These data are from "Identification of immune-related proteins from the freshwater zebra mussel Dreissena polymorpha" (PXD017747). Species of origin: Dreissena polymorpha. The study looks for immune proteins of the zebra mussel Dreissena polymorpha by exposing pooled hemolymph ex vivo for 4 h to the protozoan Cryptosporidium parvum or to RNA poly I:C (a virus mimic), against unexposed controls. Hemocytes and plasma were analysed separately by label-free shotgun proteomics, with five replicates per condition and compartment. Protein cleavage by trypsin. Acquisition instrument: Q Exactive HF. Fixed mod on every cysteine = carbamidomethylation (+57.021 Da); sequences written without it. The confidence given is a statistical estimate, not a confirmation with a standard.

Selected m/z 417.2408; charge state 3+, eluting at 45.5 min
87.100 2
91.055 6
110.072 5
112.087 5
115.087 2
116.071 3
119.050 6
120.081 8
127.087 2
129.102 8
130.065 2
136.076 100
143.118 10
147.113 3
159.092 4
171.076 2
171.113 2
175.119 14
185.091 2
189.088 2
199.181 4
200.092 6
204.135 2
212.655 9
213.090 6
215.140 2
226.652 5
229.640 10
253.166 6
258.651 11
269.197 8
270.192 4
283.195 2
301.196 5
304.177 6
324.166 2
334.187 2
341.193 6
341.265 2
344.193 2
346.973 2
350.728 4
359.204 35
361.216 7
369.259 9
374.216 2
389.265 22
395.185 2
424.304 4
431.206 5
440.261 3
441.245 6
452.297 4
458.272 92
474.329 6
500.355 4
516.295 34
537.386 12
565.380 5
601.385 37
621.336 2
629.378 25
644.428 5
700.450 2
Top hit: IRVM[+15.9949]LYPSRV [99%]
Mods: oxidation on M4 | Formula: C56H96N16O14S | Calculated mass: 1248.7013 Da | Share of listed intensity explained: 66% | Bonds covered: 6 of 9 | Precursor neutral mass: 1248.701 Da | Order not fixed by the main ion series: I1-R2, S8-V10
Marked peaks: 112.087 is immonium R-NH3 | 127.087 is b2-NH3++ | 136.076 is immonium Y | 185.091 is internal-PS | 229.640 is y4++ | 253.166 is b2-NH3 | 258.651 is b4++ | 270.192 is b2 | 341.193 is internal-PSR | 341.265 is a3 | 344.193 is y3-NH3 | 359.204 is y6-NH3++ | 361.216 is y3 | 369.259 is b3 | 440.261 is y4-H2O | 441.245 is y4-NH3 | 452.297 is b4-CH4SO | 458.272 is y4 | 516.295 is b4 | 565.380 is b5-CH4SO | 601.385 is a5 | 621.336 is y5 | 629.378 is b5